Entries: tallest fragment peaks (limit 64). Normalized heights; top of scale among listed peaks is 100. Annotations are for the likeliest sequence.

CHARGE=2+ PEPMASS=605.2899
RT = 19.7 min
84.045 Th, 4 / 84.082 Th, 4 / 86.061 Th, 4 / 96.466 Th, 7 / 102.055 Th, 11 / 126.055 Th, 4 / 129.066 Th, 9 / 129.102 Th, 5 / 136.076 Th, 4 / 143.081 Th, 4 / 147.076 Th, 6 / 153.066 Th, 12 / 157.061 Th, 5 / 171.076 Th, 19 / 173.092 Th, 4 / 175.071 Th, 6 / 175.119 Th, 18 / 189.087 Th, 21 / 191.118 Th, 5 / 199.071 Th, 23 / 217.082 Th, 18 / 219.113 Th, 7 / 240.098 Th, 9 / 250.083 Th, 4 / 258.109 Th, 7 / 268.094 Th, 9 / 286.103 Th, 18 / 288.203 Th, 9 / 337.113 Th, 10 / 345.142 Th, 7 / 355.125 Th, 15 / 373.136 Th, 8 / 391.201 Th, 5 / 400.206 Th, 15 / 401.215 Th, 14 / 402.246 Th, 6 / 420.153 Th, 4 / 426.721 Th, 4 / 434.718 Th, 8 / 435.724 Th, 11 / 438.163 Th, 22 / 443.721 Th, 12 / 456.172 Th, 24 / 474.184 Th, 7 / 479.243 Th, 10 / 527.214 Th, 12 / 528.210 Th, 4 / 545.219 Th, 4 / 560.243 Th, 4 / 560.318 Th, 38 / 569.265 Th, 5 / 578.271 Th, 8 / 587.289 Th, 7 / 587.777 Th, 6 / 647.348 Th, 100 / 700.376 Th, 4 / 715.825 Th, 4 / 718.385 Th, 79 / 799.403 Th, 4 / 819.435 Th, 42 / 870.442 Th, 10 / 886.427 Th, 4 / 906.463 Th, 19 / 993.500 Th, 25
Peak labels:
175.119	y1+ +R
288.203	y2+ +I
402.246	y3+ +N
560.318	y5+ +GT
647.348	y6+ +S
718.385	y7+ +A
819.435	y8+ +T
906.463	y9+ +S
993.500	y10+ +S
217.082	b2+ +ES
700.376	y7-H2O+
401.215	y8-H2O++
199.071	b2-H2O+
286.103	b3-H2O+
373.136	b4-H2O+
474.184	b5-H2O+
545.219	b6-H2O+
102.055	a1+
189.087	a2+
147.076	int. SS-CO
157.061	int. SS-H2O
173.092	int. TA
175.071	int. SS
84.045	E-H2O immonium
Rank 1: ESSSTASGTNIR - 99%
PTMs: none | Chemical formula: C46H80N16O22 | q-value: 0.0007 | Taxon: Pristionchus pacificus | Order taken from the database: E1-S2, G8-T9

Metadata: The study's record names Caenorhabditis briggsae and Pristionchus pacificus. The digestion used trypsin. The fragmentation method was HCD, and the measurements were made on Q Exactive Plus.